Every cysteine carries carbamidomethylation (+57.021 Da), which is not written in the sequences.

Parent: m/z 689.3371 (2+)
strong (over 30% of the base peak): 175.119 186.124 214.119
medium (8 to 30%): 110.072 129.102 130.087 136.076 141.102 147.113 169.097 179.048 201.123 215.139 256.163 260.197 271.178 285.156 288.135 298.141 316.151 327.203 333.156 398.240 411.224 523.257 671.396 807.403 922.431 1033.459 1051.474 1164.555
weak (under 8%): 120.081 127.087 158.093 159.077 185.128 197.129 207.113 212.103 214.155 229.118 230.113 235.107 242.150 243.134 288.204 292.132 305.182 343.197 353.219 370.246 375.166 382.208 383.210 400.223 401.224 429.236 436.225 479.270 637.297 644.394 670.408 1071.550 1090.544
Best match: NVIEN[Deamidated]GLNSMSAK
P(correct): 99%
Intensity explained: 49%
Backbone bonds with an ion: 9 of 12
Order taken from the database: N1-V2, G6-L7, S11-A12
Identified fragments: [(147.113, "y1"), (305.182, "y3"), (436.225, "y4"), (523.257, "y5"), (637.297, "y6"), (807.403, "y8"), (922.431, "y9"), (1051.474, "y10"), (1164.555, "y11"), (214.119, "b2"), (327.203, "b3"), (129.102, "y1-18"), (130.087, "y1-17"), (201.123, "y2-17"), (1033.459, "y10-18"), (186.124, "a2"), (159.077, "int SA"), (215.139, "int IE-28"), (243.134, "int IE"), (285.156, "int GLN")]

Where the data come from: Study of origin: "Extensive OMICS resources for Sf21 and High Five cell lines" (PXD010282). Species listed for the study: Spodoptera frugiperda and Trichoplusia ni. Sample details: strain: Sf21; material: cells; extract: tryptic peptides, high pH reversed-phase prefractionated; method: MaxQuant Andromeda peak list, HCD FTMS. Protease for the digest: trypsin. These are deconvoluted peaks, so an ion of higher charge, the precursor included, can appear at its 1+ m/z.